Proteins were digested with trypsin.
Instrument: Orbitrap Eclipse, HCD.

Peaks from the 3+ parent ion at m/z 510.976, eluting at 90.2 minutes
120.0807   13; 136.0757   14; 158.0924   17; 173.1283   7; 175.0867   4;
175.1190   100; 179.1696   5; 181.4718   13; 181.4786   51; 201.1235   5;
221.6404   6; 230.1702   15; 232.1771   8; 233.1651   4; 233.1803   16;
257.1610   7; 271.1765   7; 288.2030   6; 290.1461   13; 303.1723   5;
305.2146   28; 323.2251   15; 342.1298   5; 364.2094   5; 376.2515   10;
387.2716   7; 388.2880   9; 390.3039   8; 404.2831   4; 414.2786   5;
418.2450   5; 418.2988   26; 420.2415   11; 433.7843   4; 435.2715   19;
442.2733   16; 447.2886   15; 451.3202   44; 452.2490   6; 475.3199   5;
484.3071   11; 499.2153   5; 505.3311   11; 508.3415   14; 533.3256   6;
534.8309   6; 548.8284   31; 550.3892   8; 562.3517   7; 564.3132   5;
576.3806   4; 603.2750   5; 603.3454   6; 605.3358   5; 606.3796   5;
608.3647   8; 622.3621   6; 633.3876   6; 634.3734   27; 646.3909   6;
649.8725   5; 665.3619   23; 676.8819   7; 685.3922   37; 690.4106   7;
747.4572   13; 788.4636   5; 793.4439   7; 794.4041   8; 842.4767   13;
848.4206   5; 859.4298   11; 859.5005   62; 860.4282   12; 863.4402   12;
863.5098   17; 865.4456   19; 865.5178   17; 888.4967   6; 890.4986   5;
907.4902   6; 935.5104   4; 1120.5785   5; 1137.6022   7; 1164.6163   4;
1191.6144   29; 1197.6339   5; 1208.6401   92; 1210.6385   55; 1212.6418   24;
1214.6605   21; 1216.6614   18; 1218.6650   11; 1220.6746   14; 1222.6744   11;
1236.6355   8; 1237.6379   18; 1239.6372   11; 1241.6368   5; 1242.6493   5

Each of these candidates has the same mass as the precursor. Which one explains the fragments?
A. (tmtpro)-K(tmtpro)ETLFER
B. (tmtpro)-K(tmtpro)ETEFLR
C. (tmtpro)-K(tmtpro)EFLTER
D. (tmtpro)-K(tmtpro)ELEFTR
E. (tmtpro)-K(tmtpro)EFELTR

Choice B, (tmtpro)-K(tmtpro)ETEFLR. In terms of matched b and y ions, the counts are 6 for A, 10 for B, 4 for C, 4 for D and 4 for E.

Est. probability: 99%
Annotation:
120.0807 → imm F
158.0924 → y1-NH3
175.1190 → y1
271.1765 → y2-NH3
288.2030 → y2
305.2146 → cleaved tag
418.2450 → y3-NH3
433.7843 → b2(2+)
435.2715 → y3
484.3071 → b3(2+)
548.8284 → b4(2+)
564.3132 → y4
622.3621 → b5(2+)
665.3619 → y5
794.4041 → y6